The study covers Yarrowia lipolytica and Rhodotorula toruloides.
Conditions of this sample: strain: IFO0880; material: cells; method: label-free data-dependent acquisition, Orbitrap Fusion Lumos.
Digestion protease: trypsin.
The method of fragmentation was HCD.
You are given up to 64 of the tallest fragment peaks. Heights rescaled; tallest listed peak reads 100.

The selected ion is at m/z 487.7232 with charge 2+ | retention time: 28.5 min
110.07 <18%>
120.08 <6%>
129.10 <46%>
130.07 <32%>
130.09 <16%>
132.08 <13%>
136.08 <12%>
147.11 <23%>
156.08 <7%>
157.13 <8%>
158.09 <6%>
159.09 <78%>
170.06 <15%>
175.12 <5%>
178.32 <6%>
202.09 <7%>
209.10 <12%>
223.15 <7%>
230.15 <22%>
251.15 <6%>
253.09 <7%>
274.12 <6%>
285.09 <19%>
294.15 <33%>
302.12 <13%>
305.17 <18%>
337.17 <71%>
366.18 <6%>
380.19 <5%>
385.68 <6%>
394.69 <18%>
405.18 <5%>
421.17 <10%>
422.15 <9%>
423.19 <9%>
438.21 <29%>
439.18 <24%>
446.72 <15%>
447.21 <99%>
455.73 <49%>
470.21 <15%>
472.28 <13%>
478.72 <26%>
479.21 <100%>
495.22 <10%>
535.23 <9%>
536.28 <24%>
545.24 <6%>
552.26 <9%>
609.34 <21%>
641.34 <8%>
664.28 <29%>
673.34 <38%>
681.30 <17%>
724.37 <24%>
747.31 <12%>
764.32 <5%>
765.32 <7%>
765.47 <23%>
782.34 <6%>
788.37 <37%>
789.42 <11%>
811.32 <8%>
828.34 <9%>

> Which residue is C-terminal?
Lysine, written K.

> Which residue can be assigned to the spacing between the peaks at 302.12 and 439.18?
gap=137.06; residue=histidine (H); residue mass=137.06

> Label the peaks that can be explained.
imm(H) at 110.07, y1-H2O at 129.10, y1-NH3 at 130.09, y1 at 147.11, imm(W) at 159.09, int. HL-CO at 223.15, y2-CH4SO at 230.15, int. HL at 251.15, int. DH at 253.09, a2 at 274.12, y2 at 294.15, b2 at 302.12, y5-CH4SO²⁺ at 305.17, y5²⁺ at 337.17, int. DHL at 366.18, int. HLE at 380.19, y6-H2O²⁺ at 385.68, y6²⁺ at 394.69, y3-H2O at 405.18, b3-H2O at 421.17, y3 at 423.19, b3 at 439.18, parent-CH4SO²⁺ at 455.73, y4-CH4SO at 472.28, parent-H2O²⁺ at 478.72, parent-NH3²⁺ at 479.21, int. DHLE at 495.22, y4 at 536.28, b4 at 552.26, y5-CH4SO at 609.34, y5 at 673.34, b5 at 681.30, y6-CH4SO at 724.37, y6 at 788.37, b6 at 828.34

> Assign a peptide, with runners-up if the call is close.
WDHLEM[+15.9949]K [almost certain]

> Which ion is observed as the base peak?
m/z 479.21 is parent-NH3²⁺: the whole peptide after loss of ammonia.

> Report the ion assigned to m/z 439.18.
The peak at m/z 439.18 comes from b3, that is, the first 3 residues (WDH), charge 1+.

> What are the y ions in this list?
y1, y2, y3, y4, y5 and y6.